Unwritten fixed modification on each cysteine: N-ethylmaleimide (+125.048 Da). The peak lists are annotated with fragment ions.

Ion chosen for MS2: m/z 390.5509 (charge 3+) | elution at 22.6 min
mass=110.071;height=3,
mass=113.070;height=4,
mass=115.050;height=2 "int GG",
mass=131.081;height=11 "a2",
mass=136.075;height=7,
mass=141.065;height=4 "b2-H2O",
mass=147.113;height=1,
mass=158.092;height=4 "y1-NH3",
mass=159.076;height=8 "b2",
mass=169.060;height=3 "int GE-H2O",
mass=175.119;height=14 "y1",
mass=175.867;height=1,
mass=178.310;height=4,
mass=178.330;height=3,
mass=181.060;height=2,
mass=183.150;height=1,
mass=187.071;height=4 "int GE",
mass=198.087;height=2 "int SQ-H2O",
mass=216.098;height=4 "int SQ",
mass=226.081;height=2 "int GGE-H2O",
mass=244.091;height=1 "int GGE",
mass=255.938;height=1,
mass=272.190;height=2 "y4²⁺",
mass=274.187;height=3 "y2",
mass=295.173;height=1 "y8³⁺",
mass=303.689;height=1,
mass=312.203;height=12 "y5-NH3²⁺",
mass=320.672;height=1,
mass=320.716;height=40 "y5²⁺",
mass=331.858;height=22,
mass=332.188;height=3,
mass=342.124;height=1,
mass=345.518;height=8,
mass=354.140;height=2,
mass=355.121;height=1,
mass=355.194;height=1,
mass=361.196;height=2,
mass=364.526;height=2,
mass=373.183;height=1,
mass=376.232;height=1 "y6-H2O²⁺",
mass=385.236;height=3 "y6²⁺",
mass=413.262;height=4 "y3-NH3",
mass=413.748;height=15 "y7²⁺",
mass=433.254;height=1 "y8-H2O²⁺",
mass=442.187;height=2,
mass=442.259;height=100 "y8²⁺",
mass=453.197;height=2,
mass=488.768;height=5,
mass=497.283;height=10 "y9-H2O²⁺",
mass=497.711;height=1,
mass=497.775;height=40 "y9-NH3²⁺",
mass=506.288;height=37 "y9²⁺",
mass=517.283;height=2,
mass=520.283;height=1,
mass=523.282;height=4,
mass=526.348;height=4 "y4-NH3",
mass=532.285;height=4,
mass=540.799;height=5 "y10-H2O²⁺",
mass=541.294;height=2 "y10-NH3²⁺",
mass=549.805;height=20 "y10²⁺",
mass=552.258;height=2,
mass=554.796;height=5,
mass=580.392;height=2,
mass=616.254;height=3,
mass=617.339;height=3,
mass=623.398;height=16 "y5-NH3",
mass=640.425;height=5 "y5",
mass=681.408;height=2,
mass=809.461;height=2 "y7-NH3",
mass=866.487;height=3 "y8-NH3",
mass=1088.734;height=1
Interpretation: ASQGGEPLRVR
Confidence in the match: 0.99
Formula: C48H84N18O16
Theoretical neutral mass: 1168.6313 Da
Bonds covered: 9 of 10
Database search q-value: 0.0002
Precursor neutral mass: 1168.631 Da

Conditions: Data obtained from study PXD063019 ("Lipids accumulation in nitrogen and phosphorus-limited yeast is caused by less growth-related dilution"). Species listed for the study: Yarrowia lipolytica and Rhodotorula toruloides. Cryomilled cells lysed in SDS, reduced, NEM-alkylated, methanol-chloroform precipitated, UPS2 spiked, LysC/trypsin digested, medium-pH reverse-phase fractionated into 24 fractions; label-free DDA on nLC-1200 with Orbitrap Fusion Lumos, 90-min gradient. Sample conditions: strain: IFO0880; material: cells; method: label-free data-dependent acquisition, Orbitrap Fusion Lumos. The digest was prepared with trypsin. The fragmentation method was HCD.